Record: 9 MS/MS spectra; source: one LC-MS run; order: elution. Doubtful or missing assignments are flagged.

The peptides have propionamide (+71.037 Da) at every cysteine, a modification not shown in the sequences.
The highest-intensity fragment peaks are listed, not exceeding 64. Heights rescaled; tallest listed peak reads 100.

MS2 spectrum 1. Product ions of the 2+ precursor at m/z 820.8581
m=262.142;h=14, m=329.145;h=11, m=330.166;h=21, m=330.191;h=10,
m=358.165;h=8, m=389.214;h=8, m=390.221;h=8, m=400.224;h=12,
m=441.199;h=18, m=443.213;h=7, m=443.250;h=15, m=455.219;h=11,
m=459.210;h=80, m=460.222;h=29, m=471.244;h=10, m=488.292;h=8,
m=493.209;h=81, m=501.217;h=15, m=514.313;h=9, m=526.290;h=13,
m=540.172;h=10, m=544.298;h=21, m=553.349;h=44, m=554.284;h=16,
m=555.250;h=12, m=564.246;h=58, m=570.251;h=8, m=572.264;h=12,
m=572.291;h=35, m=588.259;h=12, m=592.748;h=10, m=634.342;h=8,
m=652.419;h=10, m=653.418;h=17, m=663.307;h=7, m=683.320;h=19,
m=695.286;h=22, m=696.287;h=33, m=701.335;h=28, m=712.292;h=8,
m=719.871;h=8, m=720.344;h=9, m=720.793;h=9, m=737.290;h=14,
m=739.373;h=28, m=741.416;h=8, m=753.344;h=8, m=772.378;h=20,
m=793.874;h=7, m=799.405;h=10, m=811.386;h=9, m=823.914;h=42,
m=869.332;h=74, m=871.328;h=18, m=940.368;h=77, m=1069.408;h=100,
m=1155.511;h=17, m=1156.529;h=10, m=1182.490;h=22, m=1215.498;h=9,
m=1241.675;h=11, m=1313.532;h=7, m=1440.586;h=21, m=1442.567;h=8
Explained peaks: [(262.14, "y2"), (493.21, "y4"), (564.25, "y5"), (695.29, "y6"), (869.33, "y7"), (940.37, "y8"), (1069.41, "y9"), (1182.49, "y10"), (1440.59, "y12"), (720.79, "y12^2+"), (330.17, "b3"), (459.21, "b4"), (572.29, "b5"), (701.34, "b6"), (772.38, "b7"), (441.20, "b4-H2O"), (554.28, "b5-H2O"), (683.32, "b6-H2O"), (544.30, "a5"), (443.21, "EIEA internal"), (471.24, "VEEI internal"), (501.22, "EEIE internal")]
Top candidate: TVEEIEACMAGCDK (0.99)
Calculated mass: 1639.6892 Da | Error: +7.6 ppm | Backbone bonds with an ion: 10 of 13 | Protein match: Xaa-Pro dipeptidase (PEPD, P12955) | Protein positions: 471-484 | Protein's organism: Homo sapiens

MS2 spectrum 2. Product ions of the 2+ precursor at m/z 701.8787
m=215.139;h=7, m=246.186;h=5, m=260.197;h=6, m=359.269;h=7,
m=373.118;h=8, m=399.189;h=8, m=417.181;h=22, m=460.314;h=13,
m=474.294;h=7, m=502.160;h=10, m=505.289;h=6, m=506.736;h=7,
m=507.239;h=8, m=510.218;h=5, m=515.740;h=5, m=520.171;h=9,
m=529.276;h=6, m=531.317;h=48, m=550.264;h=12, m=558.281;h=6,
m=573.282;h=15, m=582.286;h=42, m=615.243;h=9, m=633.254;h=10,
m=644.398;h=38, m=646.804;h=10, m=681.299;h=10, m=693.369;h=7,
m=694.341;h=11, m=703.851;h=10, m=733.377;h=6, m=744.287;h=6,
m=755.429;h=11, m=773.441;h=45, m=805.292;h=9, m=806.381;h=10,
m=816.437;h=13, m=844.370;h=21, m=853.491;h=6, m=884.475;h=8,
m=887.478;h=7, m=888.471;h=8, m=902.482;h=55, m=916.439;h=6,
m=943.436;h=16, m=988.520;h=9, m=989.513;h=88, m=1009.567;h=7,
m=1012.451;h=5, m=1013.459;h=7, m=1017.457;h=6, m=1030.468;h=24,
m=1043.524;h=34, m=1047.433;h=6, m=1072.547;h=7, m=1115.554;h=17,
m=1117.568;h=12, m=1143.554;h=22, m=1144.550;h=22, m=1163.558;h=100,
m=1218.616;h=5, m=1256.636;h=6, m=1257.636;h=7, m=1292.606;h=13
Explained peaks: [(260.20, "y2"), (460.31, "y4"), (853.49, "y7"), (550.26, "b4"), (681.30, "b5"), (844.37, "b6"), (943.44, "b7"), (1030.47, "b8"), (515.74, "b8^2+"), (1143.55, "b9"), (1256.64, "b10"), (1012.45, "b8-H2O"), (506.74, "b8-H2O^2+"), (1115.55, "a9"), (693.37, "precursor-NH3^2+"), (507.24, "b8-H2O^2+ isotope"), (1144.55, "b9 isotope"), (1257.64, "b10 isotope")]
Top candidate: TRYEMYVSILK (0.99)
Calculated mass: 1401.7326 Da | Error: +7.3 ppm | Backbone bonds with an ion: 7 of 10 | Protein match: PH and SEC7 domain-containing protein 3 (PSD3, Q9NYI0) | Protein positions: 979-989 | Protein's organism: Homo sapiens

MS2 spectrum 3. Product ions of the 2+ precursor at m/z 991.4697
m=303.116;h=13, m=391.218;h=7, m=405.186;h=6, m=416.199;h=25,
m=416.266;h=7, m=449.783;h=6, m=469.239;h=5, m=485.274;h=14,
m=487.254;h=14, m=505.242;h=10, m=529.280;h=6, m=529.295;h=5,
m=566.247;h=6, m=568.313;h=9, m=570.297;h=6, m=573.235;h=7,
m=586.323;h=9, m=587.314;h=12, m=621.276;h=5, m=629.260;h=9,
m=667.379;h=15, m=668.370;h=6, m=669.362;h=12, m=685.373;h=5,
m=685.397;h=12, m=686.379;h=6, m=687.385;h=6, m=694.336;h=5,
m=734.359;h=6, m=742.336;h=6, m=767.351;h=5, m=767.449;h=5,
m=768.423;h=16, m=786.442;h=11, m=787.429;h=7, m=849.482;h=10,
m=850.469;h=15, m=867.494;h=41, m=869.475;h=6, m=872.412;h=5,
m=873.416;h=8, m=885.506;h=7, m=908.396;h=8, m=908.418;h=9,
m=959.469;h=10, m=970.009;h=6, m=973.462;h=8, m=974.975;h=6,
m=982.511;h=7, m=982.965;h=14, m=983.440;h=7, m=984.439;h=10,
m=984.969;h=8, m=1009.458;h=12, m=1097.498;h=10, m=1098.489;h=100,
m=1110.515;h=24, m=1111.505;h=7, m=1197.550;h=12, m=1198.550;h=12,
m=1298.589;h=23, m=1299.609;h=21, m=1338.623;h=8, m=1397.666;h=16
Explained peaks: [(416.27, "y3"), (908.42, "y7"), (1009.46, "y8"), (505.24, "y8^2+"), (1110.52, "y9"), (1338.62, "y11"), (303.12, "b2"), (416.20, "b3"), (529.28, "b4"), (872.41, "b7"), (973.46, "b8"), (959.47, "precursor-CH4SO^2+"), (982.97, "precursor-NH3^2+")]
Top candidate: CQLLDDLTTSEM[Oxidation]EQLR (0.99)
Calculated mass: 1980.9132 Da | Error: +5.9 ppm | Backbone bonds with an ion: 8 of 15 | Protein match: Ubiquitin carboxyl-terminal hydrolase 24 (USP24, Q9UPU5) | Protein positions: 1516-1531 | Protein's organism: Homo sapiens

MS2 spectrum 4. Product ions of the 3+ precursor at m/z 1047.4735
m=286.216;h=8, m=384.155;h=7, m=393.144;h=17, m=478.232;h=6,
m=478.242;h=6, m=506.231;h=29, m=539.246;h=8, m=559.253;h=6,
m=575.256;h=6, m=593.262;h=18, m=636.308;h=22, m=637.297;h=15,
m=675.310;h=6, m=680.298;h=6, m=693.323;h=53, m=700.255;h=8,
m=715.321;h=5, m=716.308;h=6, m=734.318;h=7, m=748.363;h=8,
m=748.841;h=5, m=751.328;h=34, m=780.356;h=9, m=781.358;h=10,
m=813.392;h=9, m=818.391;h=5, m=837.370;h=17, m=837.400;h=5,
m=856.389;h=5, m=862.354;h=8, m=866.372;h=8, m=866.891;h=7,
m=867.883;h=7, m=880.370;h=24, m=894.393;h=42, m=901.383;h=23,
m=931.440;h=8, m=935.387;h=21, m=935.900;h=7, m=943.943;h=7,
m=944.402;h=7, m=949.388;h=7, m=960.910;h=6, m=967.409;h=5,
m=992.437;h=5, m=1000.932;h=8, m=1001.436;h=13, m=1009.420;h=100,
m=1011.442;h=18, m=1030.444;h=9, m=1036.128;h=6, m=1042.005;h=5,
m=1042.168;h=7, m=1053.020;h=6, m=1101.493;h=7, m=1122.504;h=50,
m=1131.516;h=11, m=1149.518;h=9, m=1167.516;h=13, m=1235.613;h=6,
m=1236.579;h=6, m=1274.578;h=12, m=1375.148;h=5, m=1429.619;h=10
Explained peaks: [(506.23, "y4"), (593.26, "y5"), (680.30, "y6"), (781.36, "y7"), (944.40, "y8"), (1274.58, "b22^2+"), (575.26, "y5-H2O"), (693.32, "b6-NH3")]
Top candidate: EERPPTLSASFRTMAEFMDYTSSQCGK (0.60) or anything else (0.40)

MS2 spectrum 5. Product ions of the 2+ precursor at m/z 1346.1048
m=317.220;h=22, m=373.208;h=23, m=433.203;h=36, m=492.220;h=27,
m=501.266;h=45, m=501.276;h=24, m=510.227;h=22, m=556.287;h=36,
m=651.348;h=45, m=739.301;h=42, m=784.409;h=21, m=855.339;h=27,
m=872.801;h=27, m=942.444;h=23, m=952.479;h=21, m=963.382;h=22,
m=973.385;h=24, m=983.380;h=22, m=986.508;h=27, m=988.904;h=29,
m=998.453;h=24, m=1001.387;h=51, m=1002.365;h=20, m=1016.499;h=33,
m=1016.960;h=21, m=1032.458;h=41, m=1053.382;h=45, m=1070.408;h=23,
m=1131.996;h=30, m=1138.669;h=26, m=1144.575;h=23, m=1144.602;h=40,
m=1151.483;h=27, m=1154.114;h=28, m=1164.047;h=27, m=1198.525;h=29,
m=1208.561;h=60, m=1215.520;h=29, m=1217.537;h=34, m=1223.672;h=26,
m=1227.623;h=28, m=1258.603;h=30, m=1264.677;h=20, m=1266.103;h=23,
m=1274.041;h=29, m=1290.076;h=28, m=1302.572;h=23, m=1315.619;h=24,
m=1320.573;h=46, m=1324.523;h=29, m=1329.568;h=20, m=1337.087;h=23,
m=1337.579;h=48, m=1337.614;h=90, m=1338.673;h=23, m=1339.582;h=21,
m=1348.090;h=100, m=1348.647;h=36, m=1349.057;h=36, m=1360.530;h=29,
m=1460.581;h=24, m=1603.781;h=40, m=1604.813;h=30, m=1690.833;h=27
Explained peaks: [(373.21, "y3"), (501.27, "y5"), (986.51, "y10"), (1144.58, "y12"), (1603.78, "y17"), (1690.83, "y18"), (1215.52, "y24^2+"), (510.23, "b4"), (739.30, "b6"), (1001.39, "b8"), (1460.58, "b13"), (1315.62, "y14-NH3"), (492.22, "b4-H2O"), (983.38, "b8-H2O"), (1070.41, "b9-H2O"), (1337.09, "precursor-H2O^2+"), (1337.58, "precursor-NH3^2+")]
Top candidate: NFTFNDDFSPSSTSSADLSGLGAEPK (0.90)
Calculated mass: 2690.1984 Da | Error: -1.2 ppm | Backbone bonds with an ion: 10 of 25 | Protein match: Neurabin-1 (PPP1R9A, Q9ULJ8) | Protein positions: 920-945 | Protein's organism: Homo sapiens

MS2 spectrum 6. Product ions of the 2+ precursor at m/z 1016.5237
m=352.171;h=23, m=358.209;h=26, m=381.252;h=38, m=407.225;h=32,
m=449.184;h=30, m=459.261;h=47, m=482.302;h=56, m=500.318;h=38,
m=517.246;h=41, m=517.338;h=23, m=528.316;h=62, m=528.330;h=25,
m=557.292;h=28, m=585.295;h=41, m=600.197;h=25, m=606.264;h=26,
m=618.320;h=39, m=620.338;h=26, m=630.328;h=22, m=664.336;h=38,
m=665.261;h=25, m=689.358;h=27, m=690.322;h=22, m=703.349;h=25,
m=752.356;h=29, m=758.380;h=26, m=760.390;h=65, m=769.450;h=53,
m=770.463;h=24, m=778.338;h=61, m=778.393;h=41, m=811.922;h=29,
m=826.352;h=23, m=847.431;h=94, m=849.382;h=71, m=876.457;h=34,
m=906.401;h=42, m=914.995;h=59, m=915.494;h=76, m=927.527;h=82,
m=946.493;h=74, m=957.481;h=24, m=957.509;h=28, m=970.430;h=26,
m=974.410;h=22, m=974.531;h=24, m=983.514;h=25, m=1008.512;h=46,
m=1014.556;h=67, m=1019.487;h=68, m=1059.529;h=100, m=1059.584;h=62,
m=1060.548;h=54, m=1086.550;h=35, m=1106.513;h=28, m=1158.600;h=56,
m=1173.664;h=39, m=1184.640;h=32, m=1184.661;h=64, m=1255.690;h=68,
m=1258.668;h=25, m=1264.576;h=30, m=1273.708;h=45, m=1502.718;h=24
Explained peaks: [(618.32, "y6"), (689.36, "y7"), (760.39, "y8"), (847.43, "y9"), (946.49, "y10"), (1059.58, "y11"), (1273.71, "y13"), (585.30, "b6"), (1086.55, "b10"), (1255.69, "y13-H2O"), (957.48, "y19-NH3^2+"), (557.29, "a6")]
Top candidate: TSDPALCTLIVSAAADSAVR (0.90)
Calculated mass: 2031.0307 Da | Error: +1.1 ppm | Backbone bonds with an ion: 8 of 19 | Protein match: Elongator complex protein 2 (ELP2, Q6IA86) | Protein positions: 121-140 | Protein's organism: Homo sapiens
Probably co-isolated: GM[Oxidation]PFSELAGLSGTPEGLVVR (2+, m/z 1017.02): b4 449.18, b6 665.26, b8 849.38, b9 906.40, y9 927.53, y10 1014.56, b10 1019.49, b11 1106.51, y12 1184.66

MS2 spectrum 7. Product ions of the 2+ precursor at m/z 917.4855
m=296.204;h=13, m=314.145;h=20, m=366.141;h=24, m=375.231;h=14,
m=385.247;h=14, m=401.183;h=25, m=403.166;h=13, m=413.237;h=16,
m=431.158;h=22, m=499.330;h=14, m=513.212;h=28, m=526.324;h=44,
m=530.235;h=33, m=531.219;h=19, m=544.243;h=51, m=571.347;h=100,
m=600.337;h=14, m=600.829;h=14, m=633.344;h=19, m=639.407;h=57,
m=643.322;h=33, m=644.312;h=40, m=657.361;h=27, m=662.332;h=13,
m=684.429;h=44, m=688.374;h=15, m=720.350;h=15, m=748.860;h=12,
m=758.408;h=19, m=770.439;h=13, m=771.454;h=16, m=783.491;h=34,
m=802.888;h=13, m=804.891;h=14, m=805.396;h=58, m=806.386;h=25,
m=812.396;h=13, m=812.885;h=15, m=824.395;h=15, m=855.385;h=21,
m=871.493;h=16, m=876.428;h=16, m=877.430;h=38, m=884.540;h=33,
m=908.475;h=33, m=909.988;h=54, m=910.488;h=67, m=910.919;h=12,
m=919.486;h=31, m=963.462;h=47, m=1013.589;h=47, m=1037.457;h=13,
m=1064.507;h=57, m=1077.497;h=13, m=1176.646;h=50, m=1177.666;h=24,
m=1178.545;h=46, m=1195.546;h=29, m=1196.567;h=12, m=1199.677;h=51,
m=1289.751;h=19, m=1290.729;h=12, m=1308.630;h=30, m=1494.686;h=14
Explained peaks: [(805.40, "y7"), (876.43, "y8"), (963.46, "y9"), (1064.51, "y10"), (1195.55, "y11"), (1308.63, "y12"), (1494.69, "y14"), (526.32, "b5"), (639.41, "b6"), (770.44, "b7"), (871.49, "b8"), (908.48, "precursor-H2O^2+"), (413.24, "LIGE internal")]
Top candidate: ILIGELMTSASDEDLVK (0.90)
Calculated mass: 1832.9441 Da | Error: +6.7 ppm | Backbone bonds with an ion: 7 of 16 | Protein match: DENN domain-containing protein 5B (DENND5B, Q6ZUT9) | Protein positions: 1042-1058 | Protein's organism: Homo sapiens

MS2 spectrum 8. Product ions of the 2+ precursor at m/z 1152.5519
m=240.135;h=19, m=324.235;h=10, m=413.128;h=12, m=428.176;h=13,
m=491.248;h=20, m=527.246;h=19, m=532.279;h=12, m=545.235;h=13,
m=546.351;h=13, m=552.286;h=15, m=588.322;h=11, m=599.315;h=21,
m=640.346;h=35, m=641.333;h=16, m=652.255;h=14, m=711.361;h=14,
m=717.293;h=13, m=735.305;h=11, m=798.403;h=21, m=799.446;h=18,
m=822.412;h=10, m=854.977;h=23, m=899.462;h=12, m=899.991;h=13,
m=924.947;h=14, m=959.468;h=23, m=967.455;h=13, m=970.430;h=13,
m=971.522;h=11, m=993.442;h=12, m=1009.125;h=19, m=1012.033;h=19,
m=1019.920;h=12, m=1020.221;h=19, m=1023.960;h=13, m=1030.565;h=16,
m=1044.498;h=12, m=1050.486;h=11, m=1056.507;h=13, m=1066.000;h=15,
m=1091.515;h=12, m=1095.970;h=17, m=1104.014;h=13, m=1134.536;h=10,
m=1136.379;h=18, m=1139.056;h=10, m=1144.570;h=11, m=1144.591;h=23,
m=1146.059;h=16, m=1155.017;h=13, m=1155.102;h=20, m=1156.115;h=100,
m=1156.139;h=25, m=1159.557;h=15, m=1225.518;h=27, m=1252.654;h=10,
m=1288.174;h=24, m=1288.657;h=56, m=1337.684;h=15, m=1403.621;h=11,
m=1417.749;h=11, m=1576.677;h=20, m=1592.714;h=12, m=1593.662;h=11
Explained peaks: [(711.36, "y7"), (798.40, "y8"), (1592.71, "y15"), (599.32, "b6"), (799.45, "b8"), (240.14, "b3-H2O")]
Top candidate: VASMPLISSTCDMVSAAYASTK (0.60) or anything else (0.40)

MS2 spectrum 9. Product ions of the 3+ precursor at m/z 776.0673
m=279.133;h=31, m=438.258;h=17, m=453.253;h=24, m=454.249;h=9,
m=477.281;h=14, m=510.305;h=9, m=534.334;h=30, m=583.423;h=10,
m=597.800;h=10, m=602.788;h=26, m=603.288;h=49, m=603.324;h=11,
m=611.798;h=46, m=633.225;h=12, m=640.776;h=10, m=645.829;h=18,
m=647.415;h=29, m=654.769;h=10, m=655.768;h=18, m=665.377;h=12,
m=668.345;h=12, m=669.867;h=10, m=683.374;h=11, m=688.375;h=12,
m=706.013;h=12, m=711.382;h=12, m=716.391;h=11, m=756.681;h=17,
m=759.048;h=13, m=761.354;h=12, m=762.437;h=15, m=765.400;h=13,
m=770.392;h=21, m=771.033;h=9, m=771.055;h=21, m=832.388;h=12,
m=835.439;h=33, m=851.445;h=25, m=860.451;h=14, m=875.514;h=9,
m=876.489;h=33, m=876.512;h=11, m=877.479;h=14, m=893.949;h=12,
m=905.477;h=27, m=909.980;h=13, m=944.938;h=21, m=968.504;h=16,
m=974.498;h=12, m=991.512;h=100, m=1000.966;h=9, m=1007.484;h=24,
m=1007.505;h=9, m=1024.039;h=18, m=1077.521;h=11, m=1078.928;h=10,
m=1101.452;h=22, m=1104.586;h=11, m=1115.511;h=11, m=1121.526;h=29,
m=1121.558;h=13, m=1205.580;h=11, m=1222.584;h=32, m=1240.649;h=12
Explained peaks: [(1104.59, "y11"), (668.35, "y14^2+"), (968.50, "y19^2+"), (991.51, "b8"), (1222.58, "b11"), (611.80, "b11^2+"), (974.50, "b8-NH3"), (1205.58, "b11-NH3"), (602.79, "b11-H2O^2+"), (603.29, "b11-NH3^2+"), (770.39, "precursor-NH3^3+")]
Top candidate: SRM[Oxidation]LRFPSGSSSPNILASFAGK (0.60) or anything else (0.40)

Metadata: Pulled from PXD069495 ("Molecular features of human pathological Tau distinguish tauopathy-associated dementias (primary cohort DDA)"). Derived from Homo sapiens. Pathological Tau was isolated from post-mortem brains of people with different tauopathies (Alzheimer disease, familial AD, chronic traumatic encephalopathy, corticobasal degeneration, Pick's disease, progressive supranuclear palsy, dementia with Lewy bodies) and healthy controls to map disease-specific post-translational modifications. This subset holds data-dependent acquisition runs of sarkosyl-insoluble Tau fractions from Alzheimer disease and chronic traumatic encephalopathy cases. Sample details: material: cerebral cortex; clinical group: chronic traumatic encephalopathy; extract: sarkosyl-insoluble fraction. Digestion: trypsin. The mass spectrometer used for acquisition was timsTOF Pro.